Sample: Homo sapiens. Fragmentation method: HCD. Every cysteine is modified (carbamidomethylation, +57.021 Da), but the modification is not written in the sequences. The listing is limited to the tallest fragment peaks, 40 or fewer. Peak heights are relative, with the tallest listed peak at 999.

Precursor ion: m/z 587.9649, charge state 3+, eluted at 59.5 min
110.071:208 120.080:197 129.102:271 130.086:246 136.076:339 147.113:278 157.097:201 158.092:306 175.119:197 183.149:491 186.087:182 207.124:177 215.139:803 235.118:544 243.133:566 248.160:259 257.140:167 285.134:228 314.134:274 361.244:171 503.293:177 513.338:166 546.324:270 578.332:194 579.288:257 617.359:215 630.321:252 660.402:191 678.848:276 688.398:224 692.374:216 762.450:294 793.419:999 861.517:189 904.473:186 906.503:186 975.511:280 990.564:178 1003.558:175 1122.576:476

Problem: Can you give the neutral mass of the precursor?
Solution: Take the m/z, subtract 1.00728, multiply what remains by 3, and you get 1760.873 Da.

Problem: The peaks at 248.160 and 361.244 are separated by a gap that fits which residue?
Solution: Gap: 113.084 | Match: leucine or isoleucine (L/I) | Residue mass: 113.084

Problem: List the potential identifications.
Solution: IEYPHFATDAAANLTK [secure, 99%]

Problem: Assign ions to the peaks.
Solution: 110.071 imm. H | 120.080 imm. F | 129.102 y1-H2O | 130.086 y1-NH3 | 136.076 imm. Y | 147.113 y1 | 158.092 internal AN-CO | 186.087 internal AN | 207.124 internal PH-CO | 215.139 a2 | 235.118 internal PH | 243.133 b2 | 248.160 y2 | 257.140 internal HF-CO | 285.134 internal HF | 361.244 y3 | 546.324 y5 | 617.359 y6 | 630.321 y12^2 | 678.848 y13^2 | 688.398 y7 | 904.473 y9 | 975.511 y10 | 1122.576 y11
Probable second peptide in the scan: SPEVVQFLQK (2+), giving 314.134 b3 | 762.450 y6 | 861.517 y7 | 990.564 y8